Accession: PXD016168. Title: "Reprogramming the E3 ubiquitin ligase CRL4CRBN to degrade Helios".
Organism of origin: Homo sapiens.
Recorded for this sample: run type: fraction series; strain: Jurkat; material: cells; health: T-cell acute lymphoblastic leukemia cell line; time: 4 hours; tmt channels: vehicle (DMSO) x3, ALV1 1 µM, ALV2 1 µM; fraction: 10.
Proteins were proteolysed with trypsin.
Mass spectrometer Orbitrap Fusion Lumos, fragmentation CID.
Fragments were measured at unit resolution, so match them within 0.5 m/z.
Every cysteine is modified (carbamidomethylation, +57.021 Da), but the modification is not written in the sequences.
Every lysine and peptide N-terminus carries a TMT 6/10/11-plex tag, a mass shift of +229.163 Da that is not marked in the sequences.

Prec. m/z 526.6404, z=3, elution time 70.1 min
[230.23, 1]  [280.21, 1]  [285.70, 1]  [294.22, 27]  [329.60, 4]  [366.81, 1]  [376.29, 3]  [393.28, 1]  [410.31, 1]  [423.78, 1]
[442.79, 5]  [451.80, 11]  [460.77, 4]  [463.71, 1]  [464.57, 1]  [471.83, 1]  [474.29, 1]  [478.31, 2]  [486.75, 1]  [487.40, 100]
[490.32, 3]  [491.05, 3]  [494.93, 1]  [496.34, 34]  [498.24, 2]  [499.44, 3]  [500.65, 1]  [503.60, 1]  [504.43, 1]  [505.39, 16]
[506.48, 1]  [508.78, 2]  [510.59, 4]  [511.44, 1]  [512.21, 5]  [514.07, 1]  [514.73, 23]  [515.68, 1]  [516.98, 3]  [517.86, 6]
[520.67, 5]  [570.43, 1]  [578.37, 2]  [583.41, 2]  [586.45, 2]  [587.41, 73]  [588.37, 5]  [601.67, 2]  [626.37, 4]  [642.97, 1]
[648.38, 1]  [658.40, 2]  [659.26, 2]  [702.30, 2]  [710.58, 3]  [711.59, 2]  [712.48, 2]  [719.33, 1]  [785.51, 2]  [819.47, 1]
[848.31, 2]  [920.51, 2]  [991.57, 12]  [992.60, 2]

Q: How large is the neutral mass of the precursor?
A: Computed: 1576.899 Da. Method: (m/z − 1.00728) × 3.

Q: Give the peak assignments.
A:
294.22  y3^2
376.29  y1
451.80  b8-18^2
460.77  b8^2
487.40  b9-18^2
490.32  y2
496.34  b9^2
516.98  y8-18^2
587.41  y3
588.37  y3 M+1
991.57  b9
992.60  b9 M+1

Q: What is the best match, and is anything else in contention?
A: GAGLGFSTAPNK
Posterior probability: 99%
Alternatives: none

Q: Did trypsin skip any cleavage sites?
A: There are none.

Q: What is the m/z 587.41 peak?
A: mz=587.41; ion=y3; description=the last 3 residues (PNK), charge 1+

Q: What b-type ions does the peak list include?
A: b8 and b9.

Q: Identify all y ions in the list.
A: y1, y2 and y3.